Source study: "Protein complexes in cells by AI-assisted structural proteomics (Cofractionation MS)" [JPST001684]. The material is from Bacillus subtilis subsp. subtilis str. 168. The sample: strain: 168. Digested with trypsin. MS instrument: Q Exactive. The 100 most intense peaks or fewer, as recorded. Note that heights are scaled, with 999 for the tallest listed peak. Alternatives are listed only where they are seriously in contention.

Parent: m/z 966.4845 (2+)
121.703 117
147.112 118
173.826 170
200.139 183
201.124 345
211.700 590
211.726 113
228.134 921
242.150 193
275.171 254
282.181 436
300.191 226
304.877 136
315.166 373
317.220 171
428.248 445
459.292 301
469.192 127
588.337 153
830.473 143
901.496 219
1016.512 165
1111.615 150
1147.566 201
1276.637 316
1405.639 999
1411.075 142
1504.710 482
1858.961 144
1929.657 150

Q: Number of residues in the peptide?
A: 17 residues in total.

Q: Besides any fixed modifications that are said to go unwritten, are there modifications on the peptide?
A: Nope.

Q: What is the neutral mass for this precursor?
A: Applying (m/z − 1.00728) × 2 yields 1930.954 Da.

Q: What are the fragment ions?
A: y1 at 147.112, y2 at 275.171, y4 at 459.292, y5 at 588.337, y7 at 830.473, y8 at 901.496, y9 at 1016.512, y10 at 1147.566, y12 at 1405.639, y13 at 1504.710, b2 at 201.124, b3 at 300.191, b4 at 428.248, b3-18 at 282.181, internal-VQ-28 at 200.139, internal-VQ at 228.134, internal-LQ at 242.150, internal-SVQ at 315.166

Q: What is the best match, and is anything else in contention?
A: LSVQVEEMDAELEALQK 0.99

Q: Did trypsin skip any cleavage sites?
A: No missed cleavages.